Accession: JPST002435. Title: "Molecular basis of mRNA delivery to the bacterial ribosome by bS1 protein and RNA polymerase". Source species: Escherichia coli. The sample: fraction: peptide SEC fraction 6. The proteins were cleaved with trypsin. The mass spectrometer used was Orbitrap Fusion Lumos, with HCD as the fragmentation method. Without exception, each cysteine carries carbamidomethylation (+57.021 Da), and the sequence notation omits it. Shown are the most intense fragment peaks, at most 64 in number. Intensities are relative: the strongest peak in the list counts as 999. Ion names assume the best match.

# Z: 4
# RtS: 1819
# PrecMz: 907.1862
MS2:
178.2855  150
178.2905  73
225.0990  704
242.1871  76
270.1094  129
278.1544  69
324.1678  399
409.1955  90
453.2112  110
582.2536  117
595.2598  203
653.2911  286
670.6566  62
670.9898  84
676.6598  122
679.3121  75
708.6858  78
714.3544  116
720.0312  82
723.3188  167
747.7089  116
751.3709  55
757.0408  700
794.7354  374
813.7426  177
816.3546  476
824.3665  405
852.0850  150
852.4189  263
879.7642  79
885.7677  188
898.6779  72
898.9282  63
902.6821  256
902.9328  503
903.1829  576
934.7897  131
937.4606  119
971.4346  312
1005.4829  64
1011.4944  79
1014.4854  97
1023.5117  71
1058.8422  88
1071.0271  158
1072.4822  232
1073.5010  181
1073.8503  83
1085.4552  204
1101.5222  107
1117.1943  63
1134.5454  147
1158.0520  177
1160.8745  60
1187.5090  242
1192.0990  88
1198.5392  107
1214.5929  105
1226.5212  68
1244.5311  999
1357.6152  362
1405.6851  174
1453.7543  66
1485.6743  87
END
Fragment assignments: y11 at 1244.53; b2 at 225.10; b21 3+ at 757.04; p-NH3 4+ iso1 at 903.18; p-NH3 4+ at 902.93; b7 at 816.35; y7 at 824.37; b3 at 324.17; b22 3+ at 794.74; y12 at 1357.62; y8 at 971.43; b6 at 653.29; b24 3+ iso1 at 852.42; p-H2O 4+ at 902.68; y10 at 1187.51; y9 at 1072.48; b10 at 1085.46; y5 at 595.26; b25 3+ at 885.77; y21 2+ at 1158.05; b23 3+ at 813.74; y26 2+ at 1405.69; y6 at 723.32; b20 2+ at 1071.03; b24 3+ at 852.09; y31 3+ at 1134.55; b26 3+ at 934.79; int(PGD) at 270.11; b19 3+ at 676.66; y26 3+ at 937.46; b5 at 582.25; b20 3+ at 714.35; b4 at 453.21; y30 3+ at 1101.52; b11 at 1198.54; y22 2+ at 1214.59; b19 2+ at 1014.49; y3 at 409.20; y13 at 1485.67; y12 2+ at 679.31; y2 at 278.15; y11-H2O at 1226.52; b19-H2O 2+ at 1005.48
ID: SHVEEAYPGDILGLHNHGTIQIGDTFTQGEMMK, 99%
PTMs: none | Formula: C157H241N43O52S2 | Calculated monoisotopic mass: 3624.6977 Da | Intensity explained: 86% | From protein: Peptide chain release factor 3 (prfC, P0A7I6) | Protein positions: 354-386 | Order not shown by the fragments: S1-H2, P8-D10, G13-T19, G29-E30, M32-K33